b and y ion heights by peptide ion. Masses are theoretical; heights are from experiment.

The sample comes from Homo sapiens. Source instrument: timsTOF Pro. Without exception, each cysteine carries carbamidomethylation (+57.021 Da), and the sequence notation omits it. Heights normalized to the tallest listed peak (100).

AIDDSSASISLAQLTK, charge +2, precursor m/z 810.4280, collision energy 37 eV
BEGIN PEAKS
add_peak(248.160, 30) y2
add_peak(300.155, 29) b3
add_peak(361.245, 55) y3
add_peak(415.182, 42) b4
add_peak(489.303, 100) y4
add_peak(502.214, 48) b5
add_peak(560.340, 39) y5
add_peak(589.246, 46) b6
add_peak(660.284, 53) b7
add_peak(673.424, 44) y6
add_peak(747.316, 32) b8
add_peak(760.456, 78) y7
add_peak(873.540, 37) y8
add_peak(960.572, 56) y9
add_peak(1031.609, 27) y10
add_peak(1118.642, 16) y11
add_peak(1205.674, 43) y12
add_peak(1320.701, 63) y13
add_peak(1435.728, 5) y14
END PEAKS

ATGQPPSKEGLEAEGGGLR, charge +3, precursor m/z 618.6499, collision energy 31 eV
BEGIN PEAKS
add_peak(358.172, 23) b4
add_peak(402.246, 24) y4
add_peak(455.225, 33) b5
add_peak(459.267, 13) y5
add_peak(544.273, 34) y11^2+
add_peak(588.310, 33) y6
add_peak(608.320, 38) y12^2+
add_peak(659.347, 52) y7
add_peak(700.362, 23) y14^2+
add_peak(748.889, 100) y15^2+
add_peak(788.390, 6) y8
add_peak(891.953, 34) y18^2+
add_peak(901.474, 17) y9
add_peak(953.469, 14) b10
add_peak(958.495, 26) y10
add_peak(1066.553, 34) b11
END PEAKS

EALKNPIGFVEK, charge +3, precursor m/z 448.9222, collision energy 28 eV
BEGIN PEAKS
add_peak(276.155, 50) y2
add_peak(375.224, 39) y3
add_peak(442.266, 29) b4
add_peak(522.292, 50) y4
add_peak(556.309, 49) b5
add_peak(579.314, 100) y5
add_peak(653.362, 25) b6
add_peak(692.398, 25) y6
add_peak(766.446, 29) b7
add_peak(789.451, 12) y7
END PEAKS

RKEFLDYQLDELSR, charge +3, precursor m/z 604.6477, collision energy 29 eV
BEGIN PEAKS
add_peak(262.151, 58) y2
add_peak(366.698, 75) y6^2+
add_peak(375.235, 32) y3
add_peak(395.216, 39) b6^2+
add_peak(476.748, 63) b7^2+
add_peak(504.278, 40) y4
add_peak(512.259, 13) y8^2+
add_peak(540.777, 74) b8^2+
add_peak(561.314, 37) b4
add_peak(597.319, 35) b9^2+
add_peak(619.305, 100) y5
add_peak(654.833, 28) b10^2+
add_peak(674.398, 33) b5
add_peak(732.389, 56) y6
add_peak(789.425, 65) b6
add_peak(860.447, 41) y7
add_peak(952.489, 29) b7
add_peak(1023.511, 39) y8
add_peak(1080.547, 18) b8
add_peak(1138.537, 25) y9
add_peak(1193.631, 10) b9
END PEAKS

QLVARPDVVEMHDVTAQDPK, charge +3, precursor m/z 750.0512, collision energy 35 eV
BEGIN PEAKS
add_peak(244.166, 100) y2
add_peak(341.218, 46) b3
add_peak(359.193, 54) y3
add_peak(487.251, 81) y4
add_peak(505.749, 50) y9^2+
add_peak(558.288, 49) y5
add_peak(568.357, 39) b5
add_peak(571.269, 54) y10^2+
add_peak(619.832, 48) b11^2+
add_peak(659.336, 36) y6
add_peak(688.361, 32) b12^2+
add_peak(745.875, 56) b13^2+
add_peak(758.404, 40) y7
add_peak(780.436, 39) b7
add_peak(795.409, 41) b14^2+
add_peak(840.898, 71) y15^2+
add_peak(845.933, 51) b15^2+
add_peak(873.431, 35) y8
add_peak(879.505, 21) b8
add_peak(945.481, 47) b17^2+
add_peak(954.468, 63) y17^2+
add_peak(1002.994, 53) b18^2+
add_peak(1004.002, 30) y18^2+
add_peak(1010.490, 41) y9
add_peak(1107.616, 12) b10
add_peak(1141.531, 22) y10
add_peak(1238.656, 40) b11
add_peak(1375.715, 29) b12
add_peak(1490.742, 15) b13
END PEAKS

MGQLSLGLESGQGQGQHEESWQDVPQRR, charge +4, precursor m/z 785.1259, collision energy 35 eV
BEGIN PEAKS
add_peak(317.128, 68) b3
add_peak(430.212, 34) b4
add_peak(517.244, 32) b5
add_peak(542.786, 62) y8^2+
add_peak(556.331, 54) y4
add_peak(586.302, 100) y9^2+
add_peak(630.328, 47) b6
add_peak(655.400, 64) y5
add_peak(687.349, 63) b7
add_peak(715.345, 39) y11^2+
add_peak(800.433, 86) b8
add_peak(876.414, 66) y14^2+
add_peak(968.954, 37) y16^2+
add_peak(1061.494, 42) y18^2+
add_peak(1073.530, 43) b11
add_peak(1105.010, 52) y19^2+
add_peak(1184.535, 82) b22^2+
add_peak(1254.584, 84) y22^2+
END PEAKS

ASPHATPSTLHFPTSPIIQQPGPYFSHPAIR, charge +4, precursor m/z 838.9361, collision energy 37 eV
BEGIN PEAKS
add_peak(375.182, 35) b8^2+
add_peak(393.188, 43) b4
add_peak(456.293, 38) y4
add_peak(464.225, 55) b5
add_peak(544.288, 91) y9^2+
add_peak(550.778, 80) b11^2+
add_peak(565.273, 47) b6
add_peak(572.799, 40) y10^2+
add_peak(593.352, 73) y5
add_peak(621.325, 100) y11^2+
add_peak(624.312, 37) b12^2+
add_peak(672.838, 42) b13^2+
add_peak(680.384, 31) y6
add_peak(685.354, 27) y12^2+
add_peak(723.362, 39) b14^2+
add_peak(766.878, 43) b15^2+
add_peak(815.405, 39) b16^2+
add_peak(827.452, 39) y7
add_peak(850.405, 30) b9
add_peak(871.947, 82) b17^2+
add_peak(910.994, 44) y16^2+
add_peak(928.489, 50) b18^2+
add_peak(963.489, 27) b10
add_peak(990.516, 30) y8
add_peak(992.518, 37) b19^2+
add_peak(1053.560, 41) y19^2+
add_peak(1056.547, 37) b20^2+
add_peak(1087.568, 23) y9
add_peak(1100.548, 6) b11
add_peak(1127.094, 20) y20^2+
add_peak(1144.590, 20) y10
add_peak(1241.643, 28) y11
add_peak(1394.732, 11) y25^2+
add_peak(1480.775, 17) y27^2+
END PEAKS

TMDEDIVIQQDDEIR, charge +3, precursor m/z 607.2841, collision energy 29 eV
BEGIN PEAKS
add_peak(233.095, 47) b2
add_peak(288.203, 50) y2
add_peak(388.183, 15) y6^2+
add_peak(417.246, 24) y3
add_peak(452.212, 41) y7^2+
add_peak(477.165, 21) b4
add_peak(508.754, 59) y8^2+
add_peak(532.273, 41) y4
add_peak(558.288, 40) y9^2+
add_peak(592.192, 39) b5
add_peak(647.299, 35) y5
add_peak(705.276, 37) b6
add_peak(775.358, 100) y6
add_peak(804.344, 32) b7
add_peak(903.417, 35) y7
add_peak(917.428, 18) b8
add_peak(1016.501, 78) y8
add_peak(1115.569, 4) y9
add_peak(1228.653, 9) y10
END PEAKS

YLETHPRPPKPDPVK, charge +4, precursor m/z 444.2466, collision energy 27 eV
BEGIN PEAKS
add_peak(343.234, 38) y3
add_peak(458.261, 51) y4
add_peak(517.311, 48) y9^2+
add_peak(546.285, 100) b9^2+
add_peak(555.314, 25) y5
add_peak(565.838, 35) y10^2+
add_peak(684.891, 62) y12^2+
add_peak(716.373, 27) b12^2+
add_peak(749.412, 39) y13^2+
add_peak(780.461, 36) y7
add_peak(877.514, 22) y8
add_peak(1033.615, 47) y9
END PEAKS